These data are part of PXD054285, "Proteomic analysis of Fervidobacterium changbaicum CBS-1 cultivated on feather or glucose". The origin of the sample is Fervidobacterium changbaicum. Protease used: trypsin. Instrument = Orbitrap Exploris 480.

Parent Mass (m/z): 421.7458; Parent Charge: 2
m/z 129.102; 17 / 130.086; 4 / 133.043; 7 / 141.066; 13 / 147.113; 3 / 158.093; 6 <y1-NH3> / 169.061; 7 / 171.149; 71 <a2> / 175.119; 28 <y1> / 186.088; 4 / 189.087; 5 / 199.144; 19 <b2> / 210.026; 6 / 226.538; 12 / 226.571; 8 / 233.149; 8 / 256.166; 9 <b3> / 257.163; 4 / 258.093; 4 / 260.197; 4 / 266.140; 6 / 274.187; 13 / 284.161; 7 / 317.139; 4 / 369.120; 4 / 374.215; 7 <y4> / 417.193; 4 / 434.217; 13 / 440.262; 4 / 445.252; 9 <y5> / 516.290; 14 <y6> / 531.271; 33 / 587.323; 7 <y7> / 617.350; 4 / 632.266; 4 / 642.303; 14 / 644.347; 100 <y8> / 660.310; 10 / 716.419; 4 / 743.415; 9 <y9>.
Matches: {"VVGAAAAGAR": "confident"}
Mods: none
Formula: C35H63N13O11
Precursor error: +0.1 ppm
Share of listed intensity explained: 55%
Bonds covered: 7 of 9
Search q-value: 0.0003
Organism: Fervidobacterium changbaicum
Peptide ends: one end was not made by the enzyme